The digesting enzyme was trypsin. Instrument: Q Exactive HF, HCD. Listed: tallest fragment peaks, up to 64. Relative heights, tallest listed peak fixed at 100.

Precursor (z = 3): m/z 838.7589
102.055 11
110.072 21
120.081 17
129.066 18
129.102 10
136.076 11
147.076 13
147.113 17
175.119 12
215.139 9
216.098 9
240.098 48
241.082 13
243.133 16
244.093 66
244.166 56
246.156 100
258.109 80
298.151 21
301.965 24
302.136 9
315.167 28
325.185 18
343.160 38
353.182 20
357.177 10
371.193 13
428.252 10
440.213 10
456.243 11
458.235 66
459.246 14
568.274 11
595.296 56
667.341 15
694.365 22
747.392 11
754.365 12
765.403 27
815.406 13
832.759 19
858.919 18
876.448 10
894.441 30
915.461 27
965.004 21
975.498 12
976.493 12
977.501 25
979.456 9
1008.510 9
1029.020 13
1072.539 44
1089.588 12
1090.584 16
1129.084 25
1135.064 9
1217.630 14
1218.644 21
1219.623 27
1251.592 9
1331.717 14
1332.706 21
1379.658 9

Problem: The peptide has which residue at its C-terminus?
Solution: Arginine (R)

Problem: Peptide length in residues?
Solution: A total of 22 residues.

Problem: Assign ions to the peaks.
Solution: {"175.119": "y1 +R", "246.156": "y2 +A", "458.235": "y4 +PD", "595.296": "y5 +H", "298.151": "y5^2", "694.365": "y6 +V", "765.403": "y7 +A", "894.441": "y8 +E", "1251.592": "y11 +DEI", "1379.658": "y12 +Q", "815.406": "y14^2 +HI", "858.919": "y15^2 +S", "915.461": "y16^2 +L", "965.004": "y17^2 +V", "1072.539": "y19^2 +SQ", "1129.084": "y20^2 +I", "258.109": "b2 +EQ", "371.193": "b3 +I", "754.365": "b13^2", "1029.020": "b18^2", "1135.064": "b20^2 +PD", "747.392": "y7-H2O", "240.098": "b2-H2O", "241.082": "b2-NH3", "353.182": "b3-H2O", "440.213": "b4-H2O", "568.274": "b5-H2O", "667.341": "b6-H2O", "102.055": "a1", "832.759": "p-H2O^3", "215.139": "internal EI-CO", "216.098": "internal SQ", "243.133": "internal EI", "244.093": "internal QD", "315.167": "internal SQV", "357.177": "internal IQD", "428.252": "internal ISQV", "110.072": "immonium H"}

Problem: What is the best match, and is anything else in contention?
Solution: EQISQVLSHIQDEIEAVHPDAR (0.99)

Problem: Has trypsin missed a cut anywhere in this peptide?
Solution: None present.

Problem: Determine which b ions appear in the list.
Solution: b2, b3, b13, b18 and b20.

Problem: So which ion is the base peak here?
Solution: Peak at m/z 246.156, assigned y2: the last 2 residues (AR), charge 1+.